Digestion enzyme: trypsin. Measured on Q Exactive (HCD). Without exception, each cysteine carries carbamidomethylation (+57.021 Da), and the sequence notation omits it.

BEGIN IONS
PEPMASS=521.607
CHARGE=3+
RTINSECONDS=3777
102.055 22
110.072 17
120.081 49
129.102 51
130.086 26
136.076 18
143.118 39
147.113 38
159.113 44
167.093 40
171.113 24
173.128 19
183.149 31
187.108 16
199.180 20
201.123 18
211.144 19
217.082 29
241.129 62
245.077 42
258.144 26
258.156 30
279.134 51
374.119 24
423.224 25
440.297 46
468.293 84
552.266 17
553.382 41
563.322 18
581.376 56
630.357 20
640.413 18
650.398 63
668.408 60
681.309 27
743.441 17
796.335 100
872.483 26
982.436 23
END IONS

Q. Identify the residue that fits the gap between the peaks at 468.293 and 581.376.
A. The difference is 113.083, which corresponds to leucine or isoleucine (L/I), residue mass 113.084.

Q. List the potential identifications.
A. TRPLLSVDEEFEK, 99%

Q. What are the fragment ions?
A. 147.11 [y1], 423.22 [y3], 552.27 [y4], 681.31 [y5], 796.34 [y6], 982.44 [y8], 258.16 [b2], 468.29 [b4], 581.38 [b5], 668.41 [b6], 129.10 [y1-H2O], 130.09 [y1-NH3], 258.14 [y2-H2O], 241.13 [b2-NH3], 650.40 [b6-H2O], 440.30 [a4], 553.38 [a5], 640.41 [a6], 159.11 [internal SV-CO], 173.13 [internal LS-CO], 183.15 [internal PL-CO], 187.11 [internal SV], 201.12 [internal LS], 211.14 [internal PL], 217.08 [internal DE-CO], 245.08 [internal DE], 374.12 [internal DEE], 102.06 [imm(E)], 120.08 [imm(F)]

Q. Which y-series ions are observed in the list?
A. y1, y3, y4, y5, y6 and y8.

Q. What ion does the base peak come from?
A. The peak at m/z 796.335 is assigned to y6, which represents the last 6 residues (DEEFEK), charge 1+.

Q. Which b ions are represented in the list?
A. b2, b4, b5 and b6.

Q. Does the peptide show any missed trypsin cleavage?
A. Zero.